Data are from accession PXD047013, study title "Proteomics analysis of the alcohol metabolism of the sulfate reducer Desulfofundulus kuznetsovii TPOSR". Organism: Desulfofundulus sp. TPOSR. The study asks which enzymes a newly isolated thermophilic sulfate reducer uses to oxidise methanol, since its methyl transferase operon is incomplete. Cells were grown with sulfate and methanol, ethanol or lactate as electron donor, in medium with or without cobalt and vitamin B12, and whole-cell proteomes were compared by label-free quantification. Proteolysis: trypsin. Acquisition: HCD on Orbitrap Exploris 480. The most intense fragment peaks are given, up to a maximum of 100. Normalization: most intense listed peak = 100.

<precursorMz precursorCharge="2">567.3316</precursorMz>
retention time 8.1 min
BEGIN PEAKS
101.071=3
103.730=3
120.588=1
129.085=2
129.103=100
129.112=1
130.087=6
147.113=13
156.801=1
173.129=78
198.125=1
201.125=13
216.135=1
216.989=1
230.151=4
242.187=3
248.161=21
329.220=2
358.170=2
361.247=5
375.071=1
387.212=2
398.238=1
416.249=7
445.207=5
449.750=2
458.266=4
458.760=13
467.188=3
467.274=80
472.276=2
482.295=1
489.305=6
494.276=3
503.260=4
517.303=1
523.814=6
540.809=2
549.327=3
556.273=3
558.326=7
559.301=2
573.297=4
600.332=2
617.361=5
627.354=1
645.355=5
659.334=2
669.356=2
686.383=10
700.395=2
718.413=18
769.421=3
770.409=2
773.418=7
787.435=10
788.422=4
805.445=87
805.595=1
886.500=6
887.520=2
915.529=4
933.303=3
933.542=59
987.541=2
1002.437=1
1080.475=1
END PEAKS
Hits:
* SIKSTQQITK | 99%
Modifications: none
Calculated monoisotopic mass: 1132.6452 Da
Error: +3.0 ppm
Explained intensity: 90%
Backbone bonds with an ion: 9 of 9
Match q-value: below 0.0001
Residues the ladder does not order: none
Ions assigned: y(1) 147.113, y(2) 248.161, y(3) 361.247, y(4) 489.305, y(5) 617.361, y(6) 718.413, y(7) 805.445, y(8) 933.542, y(8)^2 467.274, y(9)^2 523.814, b(2) 201.125, b(3) 329.220, b(4) 416.249, b(5) 517.303, b(6) 645.355, b(7) 773.418, b(7)^2 387.212, b(8) 886.500, b(9) 987.541, b(9)^2 494.276, y(1)-H2O 129.103, y(1)-NH3 130.087, y(2)-H2O 230.151, y(4)-NH3 472.276, y(5)-NH3 600.332, y(6)-H2O 700.395, y(7)-H2O 787.435, y(7)-NH3 788.422, y(8)-H2O 915.529, y(8)-H2O^2 458.266, y(8)-NH3^2 458.760, b(4)-H2O 398.238, b(6)-H2O 627.354, a(2) 173.129, p-H2O^2 558.326, internal-KS-H2O 198.125, internal-KS 216.135, internal-IK 242.187, internal-STQQ 445.207, imm. Q 101.071